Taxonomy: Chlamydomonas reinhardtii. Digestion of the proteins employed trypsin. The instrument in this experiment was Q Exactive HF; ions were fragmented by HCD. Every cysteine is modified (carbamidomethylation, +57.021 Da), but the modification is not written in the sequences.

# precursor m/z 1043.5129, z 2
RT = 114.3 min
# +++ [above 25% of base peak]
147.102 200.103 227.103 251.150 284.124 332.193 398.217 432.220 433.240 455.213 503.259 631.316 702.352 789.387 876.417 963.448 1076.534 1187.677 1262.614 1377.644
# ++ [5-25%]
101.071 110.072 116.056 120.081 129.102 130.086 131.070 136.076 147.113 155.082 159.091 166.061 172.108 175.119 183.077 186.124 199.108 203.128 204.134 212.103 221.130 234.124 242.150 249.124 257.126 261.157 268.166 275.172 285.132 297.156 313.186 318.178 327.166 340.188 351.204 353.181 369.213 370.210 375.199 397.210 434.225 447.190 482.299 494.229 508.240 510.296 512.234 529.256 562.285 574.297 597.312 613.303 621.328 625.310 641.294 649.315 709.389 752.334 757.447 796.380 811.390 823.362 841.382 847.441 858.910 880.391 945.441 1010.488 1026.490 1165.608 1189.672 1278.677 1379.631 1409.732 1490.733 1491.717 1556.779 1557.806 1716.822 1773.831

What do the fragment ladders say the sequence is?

Precursor at m/z 1043.5129 and 2+, hence neutral mass 2085.011 Da.

From a start of water plus a proton (19.018), the y ions read from the C-terminal end:
y1 147.113: +128.095 = K
y2 204.134: +57.021 = G
y3 261.157: +57.023 = G
y4 318.178: +57.021 = G
y5 375.199: +57.021 = G
y6 432.220: +57.021 = G
y7 503.259: +71.039 = A
y8 574.297: +71.038 = A
y9 631.316: +57.019 = G
y10 702.352: +71.036 = A
y11 789.387: +87.035 = S
y12 876.417: +87.030 = S
y13 963.448: +87.031 = S
y14 1076.534: +113.086 = L/I
y15 1262.614: +186.080 = W
y16 1377.644: +115.030 = D
y17 1490.733: +113.089 = L/I
y19 1716.822: +226.089 = maybe E + P; order not shown
y20 1773.831: +57.009 = G
MH+ minus the last y ion: 312.19 = perhaps R + R

The b series goes from the N-terminus, and its starting value is a proton (1.007):
b2 200.103: +199.096 = maybe A + Q; order not shown
b3 313.186: +113.083 = L/I
b4 370.210: +57.024 = G
b 709.389: +339.179 = an unread stretch
b 1010.488: +301.099 = maybe D + W; order not shown

Putting the steps together: <199.096>LG<226.089>LDWLSSSAGAAGGGGGK. This is not a full sequence. Any L could be I.

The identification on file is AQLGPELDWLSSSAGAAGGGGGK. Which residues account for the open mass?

AQ accounts for the 199.096 gap (calc. 199.096).
PE accounts for the 226.089 gap (calc. 226.095).
Total: 2085.013 Da calculated, 2085.011 Da from the precursor.

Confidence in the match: firm
Peak annotations: 101.071: Q immonium, 129.102: y1-H2O, 130.086: y1-NH3, 147.113: y1, 155.082: int(GP), 159.091: W immonium, 172.108: a2, 183.077: b2-NH3, 186.124: y2-H2O, 199.108: int(PE-CO), 200.103: b2, 204.134: y2, 227.103: int(PE), 242.150: int(QL), 257.126: int(GAAG), 261.157: y3, 268.166: int(LGP), 284.124: int(GPE), 313.186: b3, 318.178: y4, 340.188: int(PEL), 353.181: b4-NH3, 370.210: b4, 375.199: y5, 397.210: int(LGPE), 432.220: y6, 455.213: int(PELD), 503.259: y7, 574.297: y8, 631.316: y9, 641.294: int(PELDW), 702.352: y10, 709.389: b7, 789.387: y11, 858.910: y19++, 876.417: y12, 945.441: y13-H2O, 963.448: y13, 1010.488: b9, 1076.534: y14, 1262.614: y15, 1377.644: y16, 1490.733: y17, 1716.822: y19, 1773.831: y20